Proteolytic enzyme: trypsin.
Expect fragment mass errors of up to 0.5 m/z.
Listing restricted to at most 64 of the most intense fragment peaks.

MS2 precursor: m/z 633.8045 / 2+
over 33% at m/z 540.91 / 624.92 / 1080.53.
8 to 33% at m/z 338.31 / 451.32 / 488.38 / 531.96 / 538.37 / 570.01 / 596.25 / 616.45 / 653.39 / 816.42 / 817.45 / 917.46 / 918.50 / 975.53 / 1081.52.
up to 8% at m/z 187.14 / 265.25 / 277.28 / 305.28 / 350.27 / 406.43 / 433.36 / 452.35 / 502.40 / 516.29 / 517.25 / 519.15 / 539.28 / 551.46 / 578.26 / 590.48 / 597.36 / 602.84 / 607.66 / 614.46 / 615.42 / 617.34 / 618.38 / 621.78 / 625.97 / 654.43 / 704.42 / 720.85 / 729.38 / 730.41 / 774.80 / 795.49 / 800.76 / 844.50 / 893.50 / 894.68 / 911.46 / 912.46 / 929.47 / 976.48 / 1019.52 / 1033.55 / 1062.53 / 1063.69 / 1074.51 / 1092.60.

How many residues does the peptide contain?
Residues: 10.

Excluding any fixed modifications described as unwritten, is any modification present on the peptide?
No, none to report.

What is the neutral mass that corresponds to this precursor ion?
It comes to 1265.594 Da, via (m/z − 1.00728) × 2.

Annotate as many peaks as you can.
338.31 [y2 +YR] | 538.37 [y4 +SL] | 653.39 [y5 +D] | 917.46 [y7 +TY] | 1080.53 [y8 +Y] | 540.91 [y8²⁺] | 187.14 [b2 +SV] | 350.27 [b3 +Y] | 614.46 [b5 +TY] | 729.38 [b6 +D] | 929.47 [b8 +SL] | 1092.60 [b9 +Y] | 1062.53 [y8-H2O] | 531.96 [y8-H2O²⁺] | 596.25 [b5-H2O] | 911.46 [b8-H2O] | 1074.51 [b9-H2O] | 451.32 [b4 or y3] | 816.42 [y6 or b7] | 624.92 [precursor-H2O²⁺] | 539.28 [y4 13C] | 597.36 [b5-H2O 13C] | 654.43 [y5 13C] | 730.41 [b6 13C] | 918.50 [y7 13C] | 1063.69 [y8-H2O 13C] | 1081.52 [y8 13C]

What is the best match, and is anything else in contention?
1. SVYTYDSLYR	secure

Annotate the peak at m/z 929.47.
Identity of m/z 929.47: b8 - the first 8 residues (SVYTYDSL), charge 1+.